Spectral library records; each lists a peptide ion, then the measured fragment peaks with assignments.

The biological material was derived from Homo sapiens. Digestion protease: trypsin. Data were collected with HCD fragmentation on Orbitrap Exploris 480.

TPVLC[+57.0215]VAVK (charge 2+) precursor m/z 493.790
<peaks>
120.081=97
129.102=225 y1-18
130.086=173 y1-17
147.113=390 y1
169.134=367 internal PV-28
171.113=477 a2
173.129=987
175.119=84
185.166=116
197.129=235 internal PV
199.108=355 b2
201.124=174
226.119=170
226.351=435
226.383=266
228.134=78
246.182=144 y2
298.177=191 b3
317.220=110 y3
331.143=102 internal C[+57.0215]VA
373.191=95 internal VLC[+57.0215]
417.685=180
418.186=202
443.266=825 y8(2+)
444.227=115 internal LC[+57.0215]VA
484.792=83
543.293=119
576.318=392 y5
640.352=97 internal PVLC[+57.0215]VA
689.403=1000 y6
736.310=89
737.314=124
741.405=76 b7
788.471=793 y7
833.363=241
834.365=501
885.525=205 y8
904.405=87
905.400=166
906.400=220
</peaks>
Confidence: 99%

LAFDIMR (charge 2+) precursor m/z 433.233
<peaks>
104.053=41 Imm-M
120.081=1000 Imm-F
129.102=103
130.086=77
132.081=47
133.086=123
136.076=90
147.113=126
157.133=93 a2
159.092=130
170.060=115
173.056=42
175.119=110 y1
185.129=47 b2
218.151=48
226.119=44
226.370=121
233.165=116
255.150=48
261.200=41
272.176=46
275.102=108
292.130=197
320.124=211
325.188=42
405.214=77
415.190=42
416.257=50
419.245=49 y3
451.267=81
534.270=50 y4
559.291=42
566.293=128
606.358=44
658.359=42
679.379=128
681.340=135 y5
691.472=48
719.461=42
752.377=82 y6
</peaks>
Confidence: 99%

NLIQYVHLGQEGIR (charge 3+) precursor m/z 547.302
<peaks>
175.119=210 y1
183.113=215
185.165=321
199.181=609
200.140=1000 a2
209.104=272
213.160=268
226.354=483
228.135=241 b2
242.151=245
281.125=207
303.177=190
317.191=264
331.188=233
382.174=272
398.722=236
455.250=232 y8(2+)
479.226=502
520.289=500
530.277=195
622.297=229
633.370=179
641.340=280 y6-18
641.834=390 y11-17(2+)
659.348=481 y6
661.368=512
706.887=223 y12(2+)
738.363=189
760.436=375
769.367=491
772.434=398 y7
822.445=261
824.434=241
867.411=615
882.449=538
909.491=446 y8
931.506=236
980.497=239
1008.559=194 y9
1171.623=189 y10
</peaks>
Confidence: 99%